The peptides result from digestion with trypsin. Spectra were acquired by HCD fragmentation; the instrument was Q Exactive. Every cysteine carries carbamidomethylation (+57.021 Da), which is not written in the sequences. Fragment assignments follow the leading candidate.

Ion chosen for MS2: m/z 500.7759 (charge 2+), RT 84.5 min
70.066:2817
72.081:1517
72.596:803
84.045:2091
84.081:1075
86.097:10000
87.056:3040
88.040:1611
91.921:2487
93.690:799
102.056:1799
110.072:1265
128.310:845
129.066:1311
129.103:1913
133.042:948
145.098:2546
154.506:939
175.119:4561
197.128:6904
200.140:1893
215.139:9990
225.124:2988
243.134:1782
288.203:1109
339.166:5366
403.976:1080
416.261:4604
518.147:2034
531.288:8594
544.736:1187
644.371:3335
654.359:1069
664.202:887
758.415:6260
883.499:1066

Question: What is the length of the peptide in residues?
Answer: Number of residues: 8.

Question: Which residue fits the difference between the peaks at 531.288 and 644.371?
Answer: The gap comes to 113.083. The residue that fits is leucine or isoleucine (L/I), residue mass 113.084.

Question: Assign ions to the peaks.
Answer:
mz,ion
175.119,y1 +R
288.203,y2 +I
416.261,y3 +Q
531.288,y4 +D
644.371,y5 +L
758.415,y6 +N
243.134,b2 +EL
225.124,b2-18
339.166,b3-18
102.056,a1
215.139,a2
84.045,imm(E-18)
86.097,imm(L/I)
87.056,imm(N)
88.040,imm(D)

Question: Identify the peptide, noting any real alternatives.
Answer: ELNLDQIR
Posterior probability: 99%

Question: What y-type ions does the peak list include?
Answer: y1, y2, y3, y4, y5 and y6.

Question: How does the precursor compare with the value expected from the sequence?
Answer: m/z calculated: 500.7747. Resulting error: +2.3 ppm.